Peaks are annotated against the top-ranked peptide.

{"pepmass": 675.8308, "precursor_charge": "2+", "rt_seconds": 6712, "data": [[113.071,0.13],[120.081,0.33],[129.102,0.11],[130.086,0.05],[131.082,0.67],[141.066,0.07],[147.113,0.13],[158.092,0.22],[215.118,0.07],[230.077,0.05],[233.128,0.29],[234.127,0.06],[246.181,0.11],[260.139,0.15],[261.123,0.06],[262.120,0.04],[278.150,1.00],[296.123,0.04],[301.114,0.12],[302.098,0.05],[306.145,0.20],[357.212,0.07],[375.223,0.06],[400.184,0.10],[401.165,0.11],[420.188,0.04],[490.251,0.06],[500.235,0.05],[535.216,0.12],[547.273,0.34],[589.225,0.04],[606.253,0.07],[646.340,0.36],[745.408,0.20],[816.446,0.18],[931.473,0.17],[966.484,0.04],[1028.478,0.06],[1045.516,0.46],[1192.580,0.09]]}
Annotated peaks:
147.11  y1+ +K
246.18  y2+ +V
375.22  y3+ +E
490.25  y4+ +D
547.27  y5+ +G
646.34  y6+ +V
745.41  y7+ +V
816.45  y8+ +A
931.47  y9+ +D
1045.52  y10+ +N
1192.58  y11+ +F
306.15  b2+ +(cam)-TF
420.19  b3+ +N
535.22  b4+ +D
606.25  b5+ +A
129.10  y1-H2O+
130.09  y1-NH3+
357.21  y3-H2O+
589.23  b5-NH3+
131.08  a1+
278.15  a2+
230.08  internal-ND
262.12  internal-FN
301.11  internal-NDA
302.10  internal-GDE
400.18  internal-NDAV
401.17  internal-VGDE
120.08  immonium F
Proposed peptides: {"(cam)-TFNDAVVGDEVK": 0.65, "something unlisted": 0.35}
Measured neutral mass: 1349.647 Da

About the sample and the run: Cleaved with trypsin.